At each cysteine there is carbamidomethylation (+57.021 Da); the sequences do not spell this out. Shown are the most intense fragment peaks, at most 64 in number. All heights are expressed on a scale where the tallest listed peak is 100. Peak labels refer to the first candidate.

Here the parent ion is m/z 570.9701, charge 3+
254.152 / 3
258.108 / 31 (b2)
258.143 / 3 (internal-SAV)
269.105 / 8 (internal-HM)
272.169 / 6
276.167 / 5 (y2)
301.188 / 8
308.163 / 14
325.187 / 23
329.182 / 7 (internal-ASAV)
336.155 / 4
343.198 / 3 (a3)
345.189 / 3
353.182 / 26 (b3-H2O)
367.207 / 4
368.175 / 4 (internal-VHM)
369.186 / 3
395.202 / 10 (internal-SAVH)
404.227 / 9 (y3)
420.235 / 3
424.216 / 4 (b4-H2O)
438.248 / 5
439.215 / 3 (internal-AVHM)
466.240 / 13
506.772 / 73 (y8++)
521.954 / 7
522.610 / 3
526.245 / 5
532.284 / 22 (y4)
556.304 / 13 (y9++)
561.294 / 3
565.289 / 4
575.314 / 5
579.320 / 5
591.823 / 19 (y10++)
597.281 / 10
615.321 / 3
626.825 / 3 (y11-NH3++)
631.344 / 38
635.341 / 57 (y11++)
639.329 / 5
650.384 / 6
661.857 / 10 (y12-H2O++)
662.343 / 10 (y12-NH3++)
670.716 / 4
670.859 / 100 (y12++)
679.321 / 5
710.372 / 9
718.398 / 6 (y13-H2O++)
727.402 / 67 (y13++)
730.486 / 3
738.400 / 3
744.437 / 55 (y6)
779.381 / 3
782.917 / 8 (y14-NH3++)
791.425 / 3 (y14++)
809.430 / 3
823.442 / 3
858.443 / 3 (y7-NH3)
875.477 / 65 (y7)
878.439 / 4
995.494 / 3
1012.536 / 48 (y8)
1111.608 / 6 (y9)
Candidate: EQIASAVHMIVQQTR
Est. probability: 99%
Modifications: none
Formula: C72H123N23O23S
Calculated monoisotopic mass: 1709.8883 Da
Matched intensity: 76%
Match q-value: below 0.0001
Neutral mass: 1709.888 Da
Residues whose order the peaks leave open: I10-V11, T14-R15

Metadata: The sample was prepared from Myxococcus xanthus. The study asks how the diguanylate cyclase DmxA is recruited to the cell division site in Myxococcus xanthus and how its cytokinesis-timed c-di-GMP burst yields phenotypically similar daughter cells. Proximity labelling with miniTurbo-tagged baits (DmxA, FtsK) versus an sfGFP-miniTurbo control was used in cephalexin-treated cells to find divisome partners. Recorded for this sample: material: cells; treatment: biotin 100 µM and cephalexin 35 µg/ml; time: 4 h; medium: 1% CTT liquid medium; extract: streptavidin enrichment of biotinylated proteins, on-bead tryptic digest. The sample was digested using trypsin. MS2 spectra: HCD, acquired on Orbitrap Exploris 480.